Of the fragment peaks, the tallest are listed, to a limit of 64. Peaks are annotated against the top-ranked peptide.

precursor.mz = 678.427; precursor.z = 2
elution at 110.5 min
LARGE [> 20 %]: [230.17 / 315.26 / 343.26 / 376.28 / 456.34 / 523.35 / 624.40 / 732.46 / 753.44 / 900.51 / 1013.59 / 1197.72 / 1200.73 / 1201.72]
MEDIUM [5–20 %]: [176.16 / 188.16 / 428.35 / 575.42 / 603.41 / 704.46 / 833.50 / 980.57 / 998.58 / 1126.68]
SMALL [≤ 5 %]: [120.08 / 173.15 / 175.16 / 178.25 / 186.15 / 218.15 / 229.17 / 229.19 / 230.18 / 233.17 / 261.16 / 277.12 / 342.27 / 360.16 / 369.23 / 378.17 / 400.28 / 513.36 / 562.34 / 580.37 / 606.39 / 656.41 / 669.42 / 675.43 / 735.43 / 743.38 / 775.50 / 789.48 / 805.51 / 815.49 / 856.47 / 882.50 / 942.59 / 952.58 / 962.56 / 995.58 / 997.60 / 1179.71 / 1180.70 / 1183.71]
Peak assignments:
376.28: y(1)
523.35: y(2)
624.40: y(3)
753.44: y(4)
900.51: y(5)
1013.59: y(6)
343.26: b(1)
456.34: b(2)
603.41: b(3)
732.46: b(4)
833.50: b(5)
980.57: b(6)
606.39: y(3)-H2O
735.43: y(4)-H2O
882.50: y(5)-H2O
995.58: y(6)-H2O
815.49: b(5)-H2O
962.56: b(6)-H2O
315.26: a(1)
428.35: a(2)
575.42: a(3)
704.46: a(4)
805.51: a(5)
952.58: a(6)
669.42: prec-H2O(2+)
233.17: internal-LF-CO
261.16: internal-LF
277.12: internal-FE
360.16: internal-FET-H2O
378.17: internal-FET
120.08: imm F
230.17: whole tag
Call: (tmt)-LLFETFK(tmt)
Confidence: 99%
Calculated monoisotopic mass: 1354.8266 Da | Intensity explained: 76% | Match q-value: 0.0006 | Protein match: Stage 0 sporulation protein A homolog (Dhaf_4841, B8FZ84) | Neutral mass: 1354.839 Da | Residues whose order the peaks leave open: none

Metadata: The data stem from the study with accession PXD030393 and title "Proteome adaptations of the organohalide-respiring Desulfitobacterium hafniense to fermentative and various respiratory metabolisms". The sample was obtained from Desulfitobacterium hafniense DCB-2. Enzyme: trypsin. The measurements used Orbitrap Fusion Lumos as the mass spectrometer and HCD for fragmentation.